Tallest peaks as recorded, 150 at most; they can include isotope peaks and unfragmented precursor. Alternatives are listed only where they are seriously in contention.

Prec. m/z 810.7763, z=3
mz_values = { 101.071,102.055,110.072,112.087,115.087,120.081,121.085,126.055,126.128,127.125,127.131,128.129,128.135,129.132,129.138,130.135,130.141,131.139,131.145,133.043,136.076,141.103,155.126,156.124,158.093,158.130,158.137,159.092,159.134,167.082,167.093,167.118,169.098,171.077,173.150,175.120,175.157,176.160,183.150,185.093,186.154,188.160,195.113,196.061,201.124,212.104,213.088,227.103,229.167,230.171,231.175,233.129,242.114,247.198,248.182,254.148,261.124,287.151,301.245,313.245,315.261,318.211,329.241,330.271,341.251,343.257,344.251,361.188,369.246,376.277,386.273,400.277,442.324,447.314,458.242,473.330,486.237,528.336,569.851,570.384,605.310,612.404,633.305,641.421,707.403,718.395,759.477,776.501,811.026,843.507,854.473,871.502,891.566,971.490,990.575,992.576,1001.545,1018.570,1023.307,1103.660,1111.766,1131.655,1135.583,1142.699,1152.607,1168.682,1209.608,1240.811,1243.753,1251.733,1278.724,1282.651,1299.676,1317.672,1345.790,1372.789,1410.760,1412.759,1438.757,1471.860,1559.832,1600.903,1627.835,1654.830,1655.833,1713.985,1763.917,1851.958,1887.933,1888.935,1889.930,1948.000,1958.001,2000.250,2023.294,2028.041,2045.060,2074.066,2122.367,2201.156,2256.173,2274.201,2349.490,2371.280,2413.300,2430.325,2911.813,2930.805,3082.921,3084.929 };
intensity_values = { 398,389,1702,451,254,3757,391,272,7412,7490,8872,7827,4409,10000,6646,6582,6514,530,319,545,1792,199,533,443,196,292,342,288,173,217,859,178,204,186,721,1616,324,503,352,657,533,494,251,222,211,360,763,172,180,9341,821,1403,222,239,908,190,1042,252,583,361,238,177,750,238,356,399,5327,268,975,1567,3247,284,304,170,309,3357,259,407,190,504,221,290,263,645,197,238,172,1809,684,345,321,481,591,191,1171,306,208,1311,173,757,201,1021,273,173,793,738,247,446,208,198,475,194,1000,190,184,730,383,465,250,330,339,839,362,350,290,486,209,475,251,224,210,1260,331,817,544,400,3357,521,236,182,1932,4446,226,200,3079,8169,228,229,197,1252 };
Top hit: (+229.16)-RPPSGFFLFC(+57.02)SEFRPK(+229.16) [99%]
Modifications: a TMT 6/10/11-plex tag on the N-terminus, carbamidomethylation on C10 and a TMT 6/10/11-plex tag on K16; Molecular formula: C109[13C]8H174N26[15N]2O26S; Share of listed intensity explained: 68%; Bond coverage: 11 of 15; Protein match: High mobility group protein B3 (HMGB3, O15347); Residues: 95-110; Protein's organism: Homo sapiens
Assigned peaks: 102.055 immonium E, 112.087 immonium R-NH3, 120.081 immonium F, 121.085 immonium F isotope, 126.128 reporter, 127.125 reporter, 127.131 reporter, 128.129 reporter, 128.135 reporter, 129.132 reporter, 129.138 reporter, 130.135 reporter, 130.141 reporter, 131.139 reporter, 131.145 reporter, 133.043 immonium C(cam), 230.171 cleaved tag, 231.175 cleaved tag isotope, 242.114 internal-PSG, 376.277 y1, 386.273 b1, 473.330 y2, 486.237 internal-PPSGF, 612.404 y3-NH3, 633.305 internal-PPSGFF, 707.403 b5-NH3, 759.477 y4-NH3, 776.501 y4, 843.507 a6, 854.473 b6-NH3, 871.502 b6, 990.575 a7, 992.576 y6, 1001.545 b7-NH3, 1018.570 b7, 1103.660 a8, 1131.655 b8, 1135.583 y7-NH3, 1152.607 y7, 1278.724 b9, 1282.651 y8-NH3, 1299.676 y8, 1410.760 a10, 1412.759 y9, 1438.757 b10, 1559.832 y10, 1654.830 b12, 1655.833 b12 isotope, 1763.917 y12, 1948.000 y14, 1958.001 b14, 2028.041 y15-NH3, 2045.060 y15, 2430.325 parent

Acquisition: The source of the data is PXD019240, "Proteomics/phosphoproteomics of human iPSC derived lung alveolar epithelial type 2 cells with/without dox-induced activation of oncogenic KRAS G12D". The sample was taken from Homo sapiens. Experimental condition: strain: iPSC line with NKX2-1 GFP and SFTPC tdTomato reporters; material: iPSC-derived alveolar epithelial type 2 cells; genotype: doxycycline-inducible KRAS G12D in AAVS1; extract: whole proteome; tmt mix: doxycycline vs vehicle. Protease for the digest: trypsin. Instrument = Q Exactive HF-X. Fragments with a clear isotope pattern were recalculated as singly charged ions.